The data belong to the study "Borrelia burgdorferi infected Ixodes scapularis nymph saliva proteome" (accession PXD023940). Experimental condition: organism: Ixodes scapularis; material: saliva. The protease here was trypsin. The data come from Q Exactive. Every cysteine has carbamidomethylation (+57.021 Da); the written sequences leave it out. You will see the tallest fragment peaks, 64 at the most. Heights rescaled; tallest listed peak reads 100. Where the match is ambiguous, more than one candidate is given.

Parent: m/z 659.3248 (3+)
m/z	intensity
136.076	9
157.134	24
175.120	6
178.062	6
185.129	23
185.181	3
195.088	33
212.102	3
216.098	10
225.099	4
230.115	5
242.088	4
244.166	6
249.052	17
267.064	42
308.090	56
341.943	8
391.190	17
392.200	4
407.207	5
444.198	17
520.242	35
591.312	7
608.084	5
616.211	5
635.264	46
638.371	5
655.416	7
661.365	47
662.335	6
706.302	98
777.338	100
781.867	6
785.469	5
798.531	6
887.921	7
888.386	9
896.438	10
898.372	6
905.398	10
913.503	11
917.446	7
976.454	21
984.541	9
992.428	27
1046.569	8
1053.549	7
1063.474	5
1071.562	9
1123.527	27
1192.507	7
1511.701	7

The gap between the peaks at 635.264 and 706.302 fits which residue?
The spacing comes out at 71.038. That corresponds to alanine (A), residue mass 71.037.

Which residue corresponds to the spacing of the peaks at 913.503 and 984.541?
A difference of 71.038 is observed; it matches alanine (A), residue mass 71.037.

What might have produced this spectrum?
IATQKLEEASQAADESER
Probability: 99%
Not ruled out: none

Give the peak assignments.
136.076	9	unassigned
157.134	24	a2
175.120	6	y1
178.062	6	unassigned
185.129	23	b2
185.181	3	unassigned
195.088	33	unassigned
212.102	3	int. TQ-H2O
216.098	10	int. SQ
225.099	4	unassigned
230.115	5	int. TQ
242.088	4	unassigned
244.166	6	unassigned
249.052	17	unassigned
267.064	42	unassigned
308.090	56	unassigned
341.943	8	unassigned
391.190	17	y3
392.200	4	unassigned
407.207	5	unassigned
444.198	17	y8-H2O(2+)
520.242	35	y4
591.312	7	b11-H2O(2+)
608.084	5	unassigned
616.211	5	unassigned
635.264	46	y5
638.371	5	unassigned
655.416	7	b6
661.365	47	unassigned
662.335	6	unassigned
706.302	98	y6
777.338	100	y7
781.867	6	y14(2+)
785.469	5	unassigned
798.531	6	unassigned
887.921	7	y16-NH3(2+)
888.386	9	unassigned
896.438	10	unassigned
898.372	6	unassigned
905.398	10	y8
913.503	11	b8
917.446	7	unassigned
976.454	21	unassigned
984.541	9	b9
992.428	27	y9
1046.569	8	unassigned
1053.549	7	b10-H2O
1063.474	5	y10
1071.562	9	b10
1123.527	27	unassigned
1192.507	7	y11
1511.701	7	unassigned

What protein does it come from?
Tropomyosin invertebrate, putative (IscW_ISCW008202, B7PSX9, Ixodes scapularis), residues 28 to 45; number of other genes with the same peptide: 1.